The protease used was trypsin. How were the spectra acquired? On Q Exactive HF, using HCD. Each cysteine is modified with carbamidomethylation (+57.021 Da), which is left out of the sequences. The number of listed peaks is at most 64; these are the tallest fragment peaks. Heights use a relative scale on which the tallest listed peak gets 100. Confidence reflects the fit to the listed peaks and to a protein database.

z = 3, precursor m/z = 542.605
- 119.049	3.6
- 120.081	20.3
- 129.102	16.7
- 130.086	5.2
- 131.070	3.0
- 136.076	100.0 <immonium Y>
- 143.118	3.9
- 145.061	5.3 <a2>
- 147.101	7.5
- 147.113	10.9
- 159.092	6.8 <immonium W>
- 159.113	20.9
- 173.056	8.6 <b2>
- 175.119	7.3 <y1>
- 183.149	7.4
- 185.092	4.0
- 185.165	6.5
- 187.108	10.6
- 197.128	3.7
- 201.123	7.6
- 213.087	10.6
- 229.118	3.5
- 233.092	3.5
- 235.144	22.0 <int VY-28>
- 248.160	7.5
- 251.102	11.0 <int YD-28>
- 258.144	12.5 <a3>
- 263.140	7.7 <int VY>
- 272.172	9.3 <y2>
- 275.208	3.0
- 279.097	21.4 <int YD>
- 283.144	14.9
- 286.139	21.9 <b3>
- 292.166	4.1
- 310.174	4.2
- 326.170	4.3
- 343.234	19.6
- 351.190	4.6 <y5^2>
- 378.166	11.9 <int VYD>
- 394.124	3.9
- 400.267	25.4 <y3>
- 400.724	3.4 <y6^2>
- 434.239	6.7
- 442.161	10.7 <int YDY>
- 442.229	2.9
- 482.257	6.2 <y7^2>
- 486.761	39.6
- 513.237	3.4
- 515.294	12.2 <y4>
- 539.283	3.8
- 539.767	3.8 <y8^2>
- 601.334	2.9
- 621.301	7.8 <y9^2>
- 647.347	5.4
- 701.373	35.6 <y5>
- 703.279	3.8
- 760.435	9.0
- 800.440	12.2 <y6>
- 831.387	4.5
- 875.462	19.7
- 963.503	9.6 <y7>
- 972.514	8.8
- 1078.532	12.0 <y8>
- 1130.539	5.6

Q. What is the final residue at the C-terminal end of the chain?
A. Arginine, i.e. R.

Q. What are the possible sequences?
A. DGLVYDYVWDKPR
Est. probability: 0.99
Could also be: -

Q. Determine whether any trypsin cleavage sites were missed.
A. The peptide contains none.

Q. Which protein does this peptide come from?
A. Dynein axonemal heavy chain 7 (CHLRE_05g244250v5, A0A2K3DSC5), residues 2192 to 2204.